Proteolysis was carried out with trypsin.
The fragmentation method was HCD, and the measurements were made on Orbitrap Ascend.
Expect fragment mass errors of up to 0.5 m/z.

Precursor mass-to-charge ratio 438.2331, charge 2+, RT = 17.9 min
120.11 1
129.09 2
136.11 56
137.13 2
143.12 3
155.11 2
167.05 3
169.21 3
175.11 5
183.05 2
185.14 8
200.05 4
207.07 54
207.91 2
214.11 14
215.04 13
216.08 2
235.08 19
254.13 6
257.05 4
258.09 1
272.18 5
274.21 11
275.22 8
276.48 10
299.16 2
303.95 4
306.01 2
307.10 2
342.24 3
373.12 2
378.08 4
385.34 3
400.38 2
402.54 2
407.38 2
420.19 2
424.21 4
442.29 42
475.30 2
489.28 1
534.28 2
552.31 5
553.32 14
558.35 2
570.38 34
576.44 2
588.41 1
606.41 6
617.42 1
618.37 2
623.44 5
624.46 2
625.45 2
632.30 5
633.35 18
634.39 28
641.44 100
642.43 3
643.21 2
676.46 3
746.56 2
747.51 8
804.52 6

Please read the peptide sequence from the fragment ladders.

The precursor appears at m/z 438.2331 with charge 2+; its neutral mass is 874.452 Da.

y series read C-terminus first; origin at water plus a proton (19.018):
y 185.14: +166.12 = residues not identified by this step
y 272.18: +87.04 = S
y 385.34: +113.16 = L/I
y 442.29: +56.95 = G
y 570.38: +128.09 = K/Q
y 641.44: +71.06 = A
y 804.52: +163.08 = Y
Between the last y ion and the whole peptide (MH+): 70.94 = A

Together the steps give AYA(K/Q)GLS<166.12>, with each open stretch written as its mass. Mass does not tell L from I, so L stands for either.

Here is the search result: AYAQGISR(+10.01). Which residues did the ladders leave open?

R(+10.01) accounts for the 166.12 gap (calc. 166.109).
Peptide mass: 874.454 Da (calculated).

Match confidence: confident
Fragment annotation: immonium Y 136.11, y1-H2O 167.05, y1 185.14, a2 207.07, b2 235.08, y2-H2O 254.13, y2 272.18, y3 385.34, y4-H2O 424.21, y4 442.29, y5-H2O 552.31, y5-NH3 553.32, y5 570.38, y6-H2O 623.44, y6-H2O 13C 624.46, y6 641.44, y6 13C 642.43, y7 804.52